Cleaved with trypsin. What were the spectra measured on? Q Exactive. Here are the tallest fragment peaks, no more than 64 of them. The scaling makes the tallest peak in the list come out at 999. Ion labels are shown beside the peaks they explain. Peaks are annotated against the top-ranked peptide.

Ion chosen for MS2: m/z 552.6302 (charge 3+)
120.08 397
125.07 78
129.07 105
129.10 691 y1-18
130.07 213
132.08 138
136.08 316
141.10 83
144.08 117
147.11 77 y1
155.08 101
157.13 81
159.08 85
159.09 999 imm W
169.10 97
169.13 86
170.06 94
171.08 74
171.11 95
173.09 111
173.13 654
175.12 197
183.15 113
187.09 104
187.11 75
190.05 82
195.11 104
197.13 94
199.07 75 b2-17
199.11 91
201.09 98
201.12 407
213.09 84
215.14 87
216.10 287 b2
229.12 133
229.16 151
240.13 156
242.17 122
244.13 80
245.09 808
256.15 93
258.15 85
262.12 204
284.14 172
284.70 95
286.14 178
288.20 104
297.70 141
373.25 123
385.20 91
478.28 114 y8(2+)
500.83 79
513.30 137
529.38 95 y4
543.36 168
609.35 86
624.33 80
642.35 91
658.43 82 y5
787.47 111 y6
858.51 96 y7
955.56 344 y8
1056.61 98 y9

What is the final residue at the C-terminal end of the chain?
Lysine [K].

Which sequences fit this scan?
TNTPWTPAEELRLK
Estimated confidence: almost certain

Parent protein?
Myb-like domain-containing protein (AA0117_g8904, A0A4Q4N837, Alternaria alternata), residues 114 to 127 (shared; other genes: 1).

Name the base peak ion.
At m/z 159.09 the ion is imm W, which denotes the immonium ion of tryptophan.

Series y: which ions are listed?
y1, y4, y5, y6, y7, y8 and y9.